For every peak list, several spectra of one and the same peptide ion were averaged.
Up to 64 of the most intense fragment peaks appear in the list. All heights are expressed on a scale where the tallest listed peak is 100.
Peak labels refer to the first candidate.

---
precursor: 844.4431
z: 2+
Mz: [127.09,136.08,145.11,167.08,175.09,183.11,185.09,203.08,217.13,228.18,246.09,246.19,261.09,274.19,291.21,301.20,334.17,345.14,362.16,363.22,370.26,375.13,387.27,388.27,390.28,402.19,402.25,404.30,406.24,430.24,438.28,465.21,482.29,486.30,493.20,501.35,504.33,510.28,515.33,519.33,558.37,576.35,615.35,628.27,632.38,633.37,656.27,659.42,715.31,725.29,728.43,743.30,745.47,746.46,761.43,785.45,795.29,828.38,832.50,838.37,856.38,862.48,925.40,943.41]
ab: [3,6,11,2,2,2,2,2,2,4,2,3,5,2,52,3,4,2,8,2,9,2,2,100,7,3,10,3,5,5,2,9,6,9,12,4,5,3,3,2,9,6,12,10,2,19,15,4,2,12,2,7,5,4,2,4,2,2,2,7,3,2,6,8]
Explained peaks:
  136.08 immonium Y
  145.11 intact tag
  167.08 internal SP-18
  185.09 internal SP
  274.19 y1-17
  291.21 y1
  334.17 a2
  362.16 b2
  370.26 y2-18
  388.27 y2
  465.21 a3
  493.20 b3
  501.35 y3
  628.27 a4
  656.27 b4
  715.31 a5
  725.29 b5-18
  743.30 b5
  745.47 y5
  828.38 a6
  832.50 y6
  838.37 b6-18
  856.38 b6
  925.40 b7-18
  943.41 b7
Ranked matches:
#1 (itraq4)-GC(cam)MYSLSPFIPK(itraq4) | high
Modified residues: an iTRAQ 4-plex tag on the N-terminus, carbamidomethylation on C2 and an iTRAQ 4-plex tag on K12 | Explained intensity: 65% | Residues whose order the peaks leave open: G1-C2, P8-F9

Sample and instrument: The sample under study is from Plasmodium falciparum. The experiment used HCD for fragmentation.